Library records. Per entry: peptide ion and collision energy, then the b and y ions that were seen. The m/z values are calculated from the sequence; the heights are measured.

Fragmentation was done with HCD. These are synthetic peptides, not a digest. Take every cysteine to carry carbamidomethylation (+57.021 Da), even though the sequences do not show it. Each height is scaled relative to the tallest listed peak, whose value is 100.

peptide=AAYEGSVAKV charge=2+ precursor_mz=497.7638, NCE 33
{560.340, 100} "y6",{689.383, 79} "y7",{852.446, 65} "y8",{246.181, 44} "y2",{143.081, 38} "b2",
{317.218, 33} "y3",{306.145, 17} "b3",{923.483, 14} "y9",{426.727, 10} "y8^2",{503.319, 10} "y5",
{416.287, 9} "y4",{118.086, 5} "y1",{435.187, 3} "b4",{678.309, 2} "b7",{492.209, 1} "b5"

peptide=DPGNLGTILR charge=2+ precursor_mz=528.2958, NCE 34
{559.356, 100} "y5",{843.505, 54} "y8",{672.440, 41} "y6",{175.119, 36} "y1",{786.483, 29} "y7",
{384.151, 21} "b4",{213.087, 21} "b2",{270.108, 15} "b3",{502.335, 13} "y4",{470.782, 12} "y9^2",
{288.203, 12} "y2",{497.235, 10} "b5",{401.287, 8} "y3",{554.257, 2} "b6",{940.557, 1} "y9"

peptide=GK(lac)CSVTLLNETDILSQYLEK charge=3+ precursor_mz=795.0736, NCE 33
{767.393, 100} "y6",{880.477, 62} "y7",{258.145, 58} "b2",{1209.636, 41} "y10",{1108.589, 38} "y9",
{552.303, 29} "y4",{147.113, 29} "y1",{993.562, 22} "y8",{389.239, 18} "y3",{1452.722, 16} "y12",
{680.361, 16} "y5",{276.155, 14} "y2",{1338.679, 10} "y11",{505.208, 7} "b4",{605.322, 7} "y10^2",
{1565.806, 4} "y13"

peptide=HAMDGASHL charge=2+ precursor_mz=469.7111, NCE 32
{209.103, 100} "b2",{269.161, 67} "y2",{670.261, 65} "b7",{801.356, 39} "y8",{730.319, 37} "y7",
{356.193, 26} "y3",{583.229, 24} "b6",{484.251, 20} "y5",{404.164, 19} "b8^2",{455.171, 18} "b4",
{599.278, 9} "y6",{340.144, 8} "b3",{132.102, 7} "y1",{512.192, 7} "b5",{427.230, 3} "y4",
{807.320, 2} "b8"

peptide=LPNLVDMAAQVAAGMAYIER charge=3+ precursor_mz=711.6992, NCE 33
{839.408, 100} "y7",{910.445, 78} "y8",{981.482, 77} "y9",{1053.540, 49} "b10",{854.444, 47} "b8",
{175.119, 41} "y1",{651.346, 37} "y5",{211.144, 27} "b2",{580.309, 27} "y4",{925.481, 25} "b9",
{1080.551, 21} "y10",{782.387, 21} "y6",{652.366, 19} "b6",{325.187, 18} "b3",{783.407, 17} "b7",
{417.246, 11} "y3",{304.162, 11} "y2",{537.340, 11} "b5",{438.271, 9} "b4",{741.366, 9} "y14^2",
{326.177, 8} "y5^2"

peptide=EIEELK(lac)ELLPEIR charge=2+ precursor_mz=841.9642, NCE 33
{514.298, 100} "y4",{869.509, 58} "y7",{1069.625, 54} "y8",{627.382, 37} "y5",{288.203, 34} "y2",
{740.466, 33} "y6",{1182.709, 22} "y9",{243.134, 19} "b2",{372.177, 16} "b3",{175.119, 16} "y1",
{501.219, 14} "b4",{1311.752, 13} "y10",{1440.794, 12} "y11",{814.419, 6} "b6",{943.462, 6} "b7",
{614.303, 5} "b5",{417.246, 2} "y3",{1056.546, 2} "b8",{535.316, 1} "y8^2",{591.858, 1} "y9^2"

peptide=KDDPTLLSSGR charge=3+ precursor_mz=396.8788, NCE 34
{175.119, 100} "y1",{406.204, 60} "y4",{519.289, 29} "y5",{359.156, 21} "b3",{319.172, 13} "y3",
{367.214, 12} "y7^2",{232.140, 10} "y2",{670.341, 10} "b6",{557.257, 7} "b5",{244.129, 6} "b2",
{632.373, 5} "y6",{473.254, 3} "y9^2"

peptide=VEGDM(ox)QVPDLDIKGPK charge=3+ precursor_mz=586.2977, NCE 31
{982.557, 100} "y9",{491.782, 31} "y9^2",{676.261, 19} "b6",{229.118, 18} "b2",{770.477, 12} "y7",
{885.504, 12} "y8",{657.393, 9} "y6",{764.887, 9} "y14^2",{301.187, 8} "y3",{542.366, 8} "y5",
{429.282, 7} "y4",{548.202, 5} "b5",{775.329, 5} "b7",{147.113, 4} "y1",{385.742, 4} "y7^2",
{829.409, 4} "y15^2",{1081.625, 4} "y10",{244.166, 2} "y2",{271.687, 2} "y5^2",{678.863, 2} "y12^2",
{401.167, 1} "b4",{541.316, 1} "y10^2"

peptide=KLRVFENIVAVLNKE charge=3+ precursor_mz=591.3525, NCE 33
{500.801, 100} "b8^2",{444.259, 97} "b7^2",{673.388, 80} "y6",{887.510, 59} "b7",{503.282, 47} "y4",
{390.198, 46} "y3",{276.155, 40} "y2",{772.456, 37} "y7",{602.351, 36} "y5",{1000.594, 28} "b8",
{585.853, 26} "b10^2",{550.335, 25} "b9^2",{773.467, 22} "b6",{387.237, 10} "b6^2",{635.388, 8} "b11^2",
{148.060, 6} "y1",{1170.699, 5} "b10",{644.424, 4} "b5",{1099.662, 4} "b9",{301.679, 3} "y5^2",
{322.716, 3} "b5^2",{386.732, 3} "y7^2",{398.287, 3} "b3",{638.351, 3} "y11^2",{497.356, 2} "b4",
{885.540, 2} "y8",{1269.768, 2} "b11",{691.930, 1} "b12^2",{822.478, 1} "y14^2"

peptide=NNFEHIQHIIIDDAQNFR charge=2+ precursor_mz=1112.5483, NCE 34
{635.326, 100} "y5",{642.263, 87} "b5",{1341.691, 75} "y11",{1091.548, 70} "y9",{750.353, 64} "y6",
{1469.750, 61} "y12",{1204.632, 48} "y10",{755.347, 42} "b6",{978.464, 40} "y8",{175.119, 34} "y1",
{883.406, 33} "b7",{229.093, 32} "b2",{1020.465, 30} "b8",{376.162, 25} "b3",{865.380, 24} "y7",
{1582.834, 22} "y13",{505.204, 20} "b4",{1133.549, 18} "b9",{860.450, 15} "y14^2",{1246.633, 14} "b10",
{436.230, 12} "y3",{1719.893, 7} "y14",{564.289, 7} "y4"

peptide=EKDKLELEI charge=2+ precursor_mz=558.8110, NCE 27
{132.102, 100} "y1",{985.520, 92} "b8",{856.477, 78} "b7",{859.477, 78} "y7",{493.264, 76} "b8^2",
{743.393, 37} "b6",{261.145, 35} "y2",{494.290, 25} "y8^2",{614.351, 20} "b5",{374.229, 16} "y3",
{428.742, 14} "b7^2",{373.172, 10} "b3",{501.267, 10} "b4",{258.145, 8} "b2",{503.271, 6} "y4",
{616.355, 4} "y5"

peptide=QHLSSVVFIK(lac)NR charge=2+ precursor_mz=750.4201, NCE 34
{1121.631, 100} "y9",{1234.715, 94} "y10",{848.499, 43} "y6",{175.119, 41} "y1",{1034.599, 34} "y8",
{749.430, 31} "y5",{266.125, 25} "b2",{379.209, 21} "b3",{947.567, 20} "y7",{602.362, 13} "y4",
{489.278, 12} "y3",{289.162, 5} "y2",{751.410, 5} "b7",{686.391, 3} "y11^2",{466.241, 2} "b4"

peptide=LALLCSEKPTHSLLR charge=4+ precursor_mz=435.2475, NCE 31
{664.343, 100} "y11^2",{823.478, 96} "y7",{720.885, 40} "y12^2",{185.128, 37} "b2",{584.328, 37} "y10^2",
{488.319, 20} "y4",{476.290, 17} "y8^2",{443.231, 13} "y11^3",{480.926, 13} "y12^3",{175.119, 10} "y1",
{412.243, 10} "y7^2",{951.573, 9} "y8",{625.378, 8} "y5",{313.193, 6} "y5^2",{401.287, 6} "y3",
{726.426, 6} "y6",{298.213, 5} "b3",{1080.616, 5} "y9",{1167.648, 5} "y10",{288.203, 4} "y2",
{518.620, 3} "y13^3",{540.812, 3} "y9^2",{363.716, 1} "y6^2"

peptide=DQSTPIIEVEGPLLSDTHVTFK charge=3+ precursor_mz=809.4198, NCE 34
{244.093, 100} "b2",{1314.705, 47} "y12",{934.463, 42} "y8",{1257.684, 33} "y11",{1443.748, 32} "y13",
{147.113, 25} "y1",{1047.547, 24} "y9",{732.404, 23} "y6",{395.229, 22} "y3",{331.125, 20} "b3",
{294.181, 16} "y2",{1542.816, 15} "y14",{847.431, 12} "y7",{494.297, 11} "y4",{1671.859, 9} "y15",
{631.356, 9} "y5",{884.436, 8} "b8",{657.856, 8} "y12^2",{1160.631, 8} "y10",{892.975, 7} "y16^2",
{642.309, 5} "b6",{629.346, 5} "y11^2"